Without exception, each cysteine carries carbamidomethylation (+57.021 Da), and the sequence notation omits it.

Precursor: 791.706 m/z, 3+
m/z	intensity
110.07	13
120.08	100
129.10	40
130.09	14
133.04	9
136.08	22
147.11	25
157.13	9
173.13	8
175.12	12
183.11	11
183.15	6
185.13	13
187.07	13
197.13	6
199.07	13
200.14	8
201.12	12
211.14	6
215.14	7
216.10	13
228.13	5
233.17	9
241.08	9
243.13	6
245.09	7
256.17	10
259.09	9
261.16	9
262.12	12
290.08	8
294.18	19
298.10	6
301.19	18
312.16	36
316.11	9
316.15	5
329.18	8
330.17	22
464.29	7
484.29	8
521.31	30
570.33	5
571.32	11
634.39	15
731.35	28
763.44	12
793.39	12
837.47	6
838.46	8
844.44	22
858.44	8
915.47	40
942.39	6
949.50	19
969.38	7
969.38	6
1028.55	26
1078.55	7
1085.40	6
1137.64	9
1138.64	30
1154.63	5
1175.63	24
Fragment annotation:
120.08,Imm-F
915.47,y(8)
129.10,y(1)-H2O
731.35,y(6)
1028.55,y(9)
147.11,y(1)
1175.63,y(10)
844.44,y(7)
130.09,y(1)-NH3
110.07,Imm-H
262.12,b(2)
571.32,y(5)
133.04,Imm-C(cam)
484.29,y(4)
245.09,b(2)-NH3
1085.40,b(9)
Proposed peptides:
* FNM(ox)TSQACELFLAICSHTVK: very strong, 99%
Modified residues: oxidation on M3 | Elemental formula: C102H161N27O32S3 | Share of listed intensity explained: 41% | Backbone bonds with an ion: 10 of 19 | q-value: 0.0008 | Neutral mass: 2372.096 Da

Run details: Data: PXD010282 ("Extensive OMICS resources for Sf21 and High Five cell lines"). The study covers Spodoptera frugiperda and Trichoplusia ni. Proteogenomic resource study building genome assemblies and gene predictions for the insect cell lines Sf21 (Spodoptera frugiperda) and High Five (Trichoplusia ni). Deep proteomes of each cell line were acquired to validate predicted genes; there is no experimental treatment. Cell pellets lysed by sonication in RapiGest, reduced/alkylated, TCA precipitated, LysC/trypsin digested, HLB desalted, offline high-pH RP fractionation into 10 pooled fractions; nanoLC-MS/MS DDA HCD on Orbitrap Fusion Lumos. The peptides come from proteins digested with trypsin. These are deconvoluted peaks, so an ion of higher charge, the precursor included, can appear at its 1+ m/z.